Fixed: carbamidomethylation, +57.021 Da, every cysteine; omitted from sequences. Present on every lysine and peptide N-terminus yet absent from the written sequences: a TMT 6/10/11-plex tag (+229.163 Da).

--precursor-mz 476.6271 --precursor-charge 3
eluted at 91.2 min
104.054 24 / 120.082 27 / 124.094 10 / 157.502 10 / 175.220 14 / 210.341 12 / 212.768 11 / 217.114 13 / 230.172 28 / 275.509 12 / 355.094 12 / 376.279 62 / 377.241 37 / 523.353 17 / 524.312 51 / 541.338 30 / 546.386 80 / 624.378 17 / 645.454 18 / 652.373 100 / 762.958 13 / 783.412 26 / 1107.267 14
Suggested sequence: FFQMVGLK
Assignment confidence: near certain, 99%
Modified residues: only the fixed ones
Chemical formula: C63[13C]8H112N12[15N]2O14S
Theoretical neutral mass: 1426.8412 Da
Backbone bonds with an ion: 6 of 7
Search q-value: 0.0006
Stretches of unproven order: G6-L7
Fragment matches:
immonium M	104.05
immonium F	120.08
cleaved tag	230.17
y1	376.28
b1	377.24
b2	524.31
y3	546.39
a3	624.38
y4	645.45
b3	652.37
b4	783.41

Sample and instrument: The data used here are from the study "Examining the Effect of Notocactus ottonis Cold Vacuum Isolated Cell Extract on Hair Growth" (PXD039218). Sample conditions: organism: Mus musculus; material: skin; treatment: vehicle (propylene glycol, ethanol, water); time: 1 week; fraction: 4. Digestion protease: trypsin. Acquisition details: instrument Q Exactive, fragmentation HCD.